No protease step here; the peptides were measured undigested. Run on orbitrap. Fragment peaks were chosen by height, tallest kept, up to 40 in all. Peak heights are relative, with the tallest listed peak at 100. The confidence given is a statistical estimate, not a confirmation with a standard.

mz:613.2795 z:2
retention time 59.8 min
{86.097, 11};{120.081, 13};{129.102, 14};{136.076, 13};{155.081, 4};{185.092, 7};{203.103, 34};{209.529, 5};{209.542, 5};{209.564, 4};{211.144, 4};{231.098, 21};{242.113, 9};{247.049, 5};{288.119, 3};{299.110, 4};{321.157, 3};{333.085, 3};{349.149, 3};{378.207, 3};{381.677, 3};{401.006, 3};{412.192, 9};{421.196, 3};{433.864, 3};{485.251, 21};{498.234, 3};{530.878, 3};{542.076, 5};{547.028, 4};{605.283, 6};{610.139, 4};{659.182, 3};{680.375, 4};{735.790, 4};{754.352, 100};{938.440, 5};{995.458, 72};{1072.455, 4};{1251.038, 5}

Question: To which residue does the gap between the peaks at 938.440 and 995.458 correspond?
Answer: Subtraction gives 57.018, which matches the residue mass of glycine (G) (57.021).

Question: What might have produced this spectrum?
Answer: TEGPSPGDFRY
Reliability: 99%
Other candidates: none

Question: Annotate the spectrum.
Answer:
120.081,imm F
136.076,imm Y
155.081,int GP
185.092,int PS
203.103,a(2)
231.098,b(2)
242.113,int GPS
288.119,b(3)
321.157,y(2)-NH3
412.192,y(7)-H2O 2+
421.196,y(7) 2+
485.251,y(3)
498.234,y(9) 2+
754.352,y(6)
938.440,y(8)
995.458,y(9)

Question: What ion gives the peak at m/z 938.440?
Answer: You are looking at y(8) at m/z 938.440, which corresponds to the last 8 residues (PSPGDFRY), charge 1+.

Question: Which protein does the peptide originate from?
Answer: Pulmonary surfactant-associated protein A1 (SFTPA1, Q8IWL2), residues 190 to 200 (other genes whose proteins hold it: 1).

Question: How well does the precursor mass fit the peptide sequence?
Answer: Calculation gives m/z 613.2778, hence an error of +2.7 ppm.